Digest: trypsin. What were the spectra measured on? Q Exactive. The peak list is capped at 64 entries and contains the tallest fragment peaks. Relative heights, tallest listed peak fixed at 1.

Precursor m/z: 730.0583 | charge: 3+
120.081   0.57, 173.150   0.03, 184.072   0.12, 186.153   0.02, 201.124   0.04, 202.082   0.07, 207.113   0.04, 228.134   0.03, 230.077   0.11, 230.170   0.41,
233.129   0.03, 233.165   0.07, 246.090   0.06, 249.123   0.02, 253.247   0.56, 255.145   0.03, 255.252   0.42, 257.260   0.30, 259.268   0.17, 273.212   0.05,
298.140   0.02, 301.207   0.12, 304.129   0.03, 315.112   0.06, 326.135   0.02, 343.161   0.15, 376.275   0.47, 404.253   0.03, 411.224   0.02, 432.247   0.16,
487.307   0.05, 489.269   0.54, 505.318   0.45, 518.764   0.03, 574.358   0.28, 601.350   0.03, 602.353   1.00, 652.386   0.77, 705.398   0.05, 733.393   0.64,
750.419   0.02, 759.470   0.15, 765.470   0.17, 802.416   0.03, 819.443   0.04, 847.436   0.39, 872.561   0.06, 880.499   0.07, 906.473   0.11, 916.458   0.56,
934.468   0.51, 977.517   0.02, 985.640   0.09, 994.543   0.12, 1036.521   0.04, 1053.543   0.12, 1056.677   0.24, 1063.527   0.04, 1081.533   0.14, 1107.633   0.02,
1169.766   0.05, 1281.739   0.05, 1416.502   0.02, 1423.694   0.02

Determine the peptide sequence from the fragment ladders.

With a charge of 3+, the precursor at m/z 730.0583 amounts to 2187.153 Da as a neutral molecule.

y ladder (C-terminus first), start = water + proton (19.018):
y1 376.275: +357.257 = K(+229.16)
y2 505.318: +129.043 = E
y3 652.386: +147.068 = F
y4 765.470: +113.084 = L/I
y5 880.499: +115.029 = D
y6 994.543: +114.044 = N
y7 1107.633: +113.090 = L/I
Delta (MH+ - last y): 1080.53 = an unread stretch

b series read N-terminus first; origin at a proton (1.007):
b1 301.207: +300.200 = A with the terminal +229.16
b2 432.247: +131.040 = M
b3 489.269: +57.022 = G
b4 602.353: +113.084 = L/I
b5 733.393: +131.040 = M
b6 847.436: +114.043 = N
b7 934.468: +87.032 = S
b8 1081.533: +147.065 = F
b? 1423.694: +342.161 = a gap, perhaps R + W

Calculated mass 2187.147 Da; matched peptide (+229.16)-AMGIMNSFINDIFEK(+229.16). The mass differences alone cannot distinguish L from I.

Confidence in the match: 99%
Fragment matches: 376.275 is y1 +K(+229.16), 505.318 is y2 +E, 652.386 is y3 +F, 765.470 is y4 +I, 880.499 is y5 +D, 994.543 is y6 +N, 1107.633 is y7 +I, 301.207 is b1 +(+229.16)-A, 432.247 is b2 +M, 489.269 is b3 +G, 602.353 is b4 +I, 733.393 is b5 +M, 847.436 is b6 +N, 934.468 is b7 +S, 1081.533 is b8 +F, 1423.694 is b11 +IND, 487.307 is y2-H2O, 977.517 is y6-NH3, 916.458 is b7-H2O, 1063.527 is b8-H2O, 273.212 is a1, 404.253 is a2, 574.358 is a4, 705.398 is a5, 819.443 is a6, 906.473 is a7, 1053.543 is a8, 184.072 is int. NS-H2O, 202.082 is int. NS, 228.134 is int. IN, 230.077 is int. ND, 246.090 is int. MN, 343.161 is int. IND, 120.081 is Imm-F, 230.170 is tag ion